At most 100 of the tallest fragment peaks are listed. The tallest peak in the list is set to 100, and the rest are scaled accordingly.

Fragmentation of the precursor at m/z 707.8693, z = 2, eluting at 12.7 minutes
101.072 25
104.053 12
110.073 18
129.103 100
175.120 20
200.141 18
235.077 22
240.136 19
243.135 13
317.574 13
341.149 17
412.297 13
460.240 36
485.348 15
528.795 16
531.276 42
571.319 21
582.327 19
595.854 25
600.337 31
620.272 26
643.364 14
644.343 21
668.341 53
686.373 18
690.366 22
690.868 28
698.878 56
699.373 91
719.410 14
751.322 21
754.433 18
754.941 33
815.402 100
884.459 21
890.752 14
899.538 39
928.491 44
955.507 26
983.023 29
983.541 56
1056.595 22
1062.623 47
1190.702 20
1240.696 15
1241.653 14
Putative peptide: ETQKIFHAPGMR
ID confidence: 0.99
Error: +3.8 ppm
Intensity explained: 41%
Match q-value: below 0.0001
Ion assignments: 815.402 (y7), 698.878 (precursor-18^2), 668.341 (y6), 928.491 (y8), 531.276 (y5), 460.240 (y4), 600.337 (b5), 955.507 (b8), 101.072 (imm(Q)), 1056.595 (y9), 884.459 (b7), 175.120 (y1), 582.327 (b5-18), 110.073 (imm(H)), 341.149 (b3-18), 528.795 (y9^2), 104.053 (imm(M))

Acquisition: Sample: Acididesulfobacillus acetoxydans. Peptides were produced with trypsin as the protease. The instrument was Orbitrap Exploris 480, and the fragmentation method was HCD.